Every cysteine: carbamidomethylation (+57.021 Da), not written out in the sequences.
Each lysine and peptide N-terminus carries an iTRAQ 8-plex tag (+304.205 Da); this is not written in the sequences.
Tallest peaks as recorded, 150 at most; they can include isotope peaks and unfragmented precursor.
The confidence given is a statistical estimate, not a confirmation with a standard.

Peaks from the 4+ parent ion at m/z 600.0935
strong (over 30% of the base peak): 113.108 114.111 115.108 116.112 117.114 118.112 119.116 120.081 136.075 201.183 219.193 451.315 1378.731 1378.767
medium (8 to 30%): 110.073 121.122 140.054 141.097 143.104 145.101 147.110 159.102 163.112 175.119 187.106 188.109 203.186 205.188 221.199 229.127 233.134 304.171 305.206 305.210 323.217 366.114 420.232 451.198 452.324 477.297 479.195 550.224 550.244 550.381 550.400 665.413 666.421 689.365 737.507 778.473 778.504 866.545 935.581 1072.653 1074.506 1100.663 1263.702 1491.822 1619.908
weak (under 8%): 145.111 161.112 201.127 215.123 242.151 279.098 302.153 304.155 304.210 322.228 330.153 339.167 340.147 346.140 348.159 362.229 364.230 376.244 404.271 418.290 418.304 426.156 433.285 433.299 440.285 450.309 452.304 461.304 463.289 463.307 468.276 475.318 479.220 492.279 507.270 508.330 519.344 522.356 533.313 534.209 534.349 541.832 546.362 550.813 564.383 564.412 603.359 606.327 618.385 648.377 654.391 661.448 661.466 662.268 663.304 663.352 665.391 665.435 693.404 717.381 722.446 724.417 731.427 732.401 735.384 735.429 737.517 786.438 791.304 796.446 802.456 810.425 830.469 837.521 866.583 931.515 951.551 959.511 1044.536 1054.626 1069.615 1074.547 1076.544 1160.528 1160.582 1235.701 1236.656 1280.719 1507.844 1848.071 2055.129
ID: KESFYDLQLDVK (confidence 99%)
Modified residues: only the fixed ones
Theoretical neutral mass: 2396.3719 Da
Precursor error: -11.3 ppm
Matched intensity: 43%
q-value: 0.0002
Observed mass: 2396.345 Da
Residues the ladder does not order: none
Annotation:
451.315  y1
550.381  y2
665.413  y3
778.504  y4
737.517  b1
866.545  b2
477.297  b3++
1100.663  b4
1263.702  b5
1378.731  b6
1491.822  b7
1619.908  b8
648.377  y3-NH3
1280.719  y8-NH3
935.581  b3-H2O
541.832  b4-H2O++
1072.653  a4
136.075  immonium Y
305.210  cleaved tag
113.108  reporter ion
114.111  reporter ion
115.108  reporter ion
116.112  reporter ion
117.114  reporter ion
118.112  reporter ion
119.116  reporter ion
121.122  reporter ion
666.421  y3 isotope

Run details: Biological source: Arachis hypogaea. Sample details: run type: fraction series; material: shell; extract: high-pH reversed-phase peptide fraction; itraq channels: mixed treatment conditions. For digestion, trypsin was used. Acquired on TripleTOF 5600.